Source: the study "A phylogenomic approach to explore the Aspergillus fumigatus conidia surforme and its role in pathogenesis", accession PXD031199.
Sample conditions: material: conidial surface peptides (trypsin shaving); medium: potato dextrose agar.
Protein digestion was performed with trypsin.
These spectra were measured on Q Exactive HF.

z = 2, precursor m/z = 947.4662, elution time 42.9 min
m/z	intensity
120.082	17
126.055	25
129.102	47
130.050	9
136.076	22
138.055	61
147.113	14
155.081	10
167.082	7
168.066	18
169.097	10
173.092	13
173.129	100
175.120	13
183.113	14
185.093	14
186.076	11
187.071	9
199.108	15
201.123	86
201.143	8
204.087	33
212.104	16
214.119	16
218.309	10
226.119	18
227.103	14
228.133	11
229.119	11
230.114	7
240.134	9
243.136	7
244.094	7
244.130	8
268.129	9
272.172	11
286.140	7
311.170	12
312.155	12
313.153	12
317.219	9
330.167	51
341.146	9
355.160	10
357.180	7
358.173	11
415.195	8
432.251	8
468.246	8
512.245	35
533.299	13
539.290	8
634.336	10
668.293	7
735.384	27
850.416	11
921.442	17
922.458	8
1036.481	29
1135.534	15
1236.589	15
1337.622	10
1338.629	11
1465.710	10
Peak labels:
147.113 y1 +K
317.219 y3 +AV
432.251 y4 +D
533.299 y5 +T
634.336 y6 +T
735.384 y7 +T
850.416 y8 +D
921.442 y9 +A
1036.481 y10 +D
1135.534 y11 +V
1236.589 y12 +T
1337.622 y13 +T
1465.710 y15 +GA
201.123 b2 +SI
330.167 b3 +E
129.102 y1-H2O
183.113 b2-H2O
312.155 b3-H2O
468.246 b5-H2O
539.290 b6-H2O
173.129 a2
155.081 AT-H2O internal
173.092 AT internal
187.071 DA internal
212.104 GAT-H2O internal
228.133 VGA internal
229.119 EV internal
230.114 GAT internal
243.136 IE internal
268.129 EVG-H2O internal
286.140 EVG internal
357.180 EVGA internal
1338.629 y13+i
Candidate peptides:
1. SIEVGATTVDADTTTDAVK	0.99
Mods: none
Monoisotopic mass: 1892.9215 Da
Explained intensity: 57%
Stretches of unproven order: S1-I2, G5-A6, A17-V18